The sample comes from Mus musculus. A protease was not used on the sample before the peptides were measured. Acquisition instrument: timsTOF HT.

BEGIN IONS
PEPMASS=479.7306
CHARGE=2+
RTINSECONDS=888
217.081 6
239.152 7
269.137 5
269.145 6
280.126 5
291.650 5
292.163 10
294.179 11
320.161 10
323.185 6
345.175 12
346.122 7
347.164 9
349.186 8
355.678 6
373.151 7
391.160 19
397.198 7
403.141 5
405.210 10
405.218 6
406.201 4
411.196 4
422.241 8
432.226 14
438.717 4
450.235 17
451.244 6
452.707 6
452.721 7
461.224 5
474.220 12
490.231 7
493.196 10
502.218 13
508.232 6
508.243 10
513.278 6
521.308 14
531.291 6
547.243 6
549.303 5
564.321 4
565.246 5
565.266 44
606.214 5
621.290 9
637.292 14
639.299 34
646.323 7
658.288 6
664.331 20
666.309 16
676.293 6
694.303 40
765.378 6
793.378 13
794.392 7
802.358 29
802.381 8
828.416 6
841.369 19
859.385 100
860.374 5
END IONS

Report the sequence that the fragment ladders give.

Precursor m/z 479.7306, charge 2+, neutral mass 957.447 Da.

Reading the y ions from the C-terminus, with water plus a proton (19.018) as the start:
y(n) 639.299: +620.281 = a gap (residues unknown)
y(n) 802.358: +163.059 = Y
y(n) 859.385: +57.027 = G
MH+ - last y ion: 99.07 = V

b ladder, read from the N-terminal end, beginning with a proton (1.007):
b(n) 320.161: +319.154 = a gap that may be R + Y (this step gives no order)
b(n) 549.303: +229.142 = a gap that may be K + T (this step gives no order)
b(n) 664.331: +115.028 = D
b(n) 793.378: +129.047 = E
Last b ion to whole peptide (MH+, less water): 147.07 = F

Together the steps give VGY[229.142 Da]DEF, with each open stretch written as its mass.

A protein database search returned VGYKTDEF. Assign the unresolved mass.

Gap 229.142 -> KT (229.143)
Its calculated mass is 957.444 Da, and the precursor gives 957.447.

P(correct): 99%
Fragment ions:
292.163  a(3)
320.161  b(3)
345.175  int. KTD
346.122  int. TDE
349.186  int. GYK
450.235  int. GYKT
474.220  int. KTDE
493.196  y(4)-H2O
508.243  int. YKTD
521.308  a(5)
531.291  b(5)-H2O
549.303  b(5)
621.290  y(5)-H2O
639.299  y(5)
646.323  b(6)-H2O
664.331  b(6)
765.378  a(7)
793.378  b(7)
802.358  y(6)
841.369  y(7)-H2O
859.385  y(7)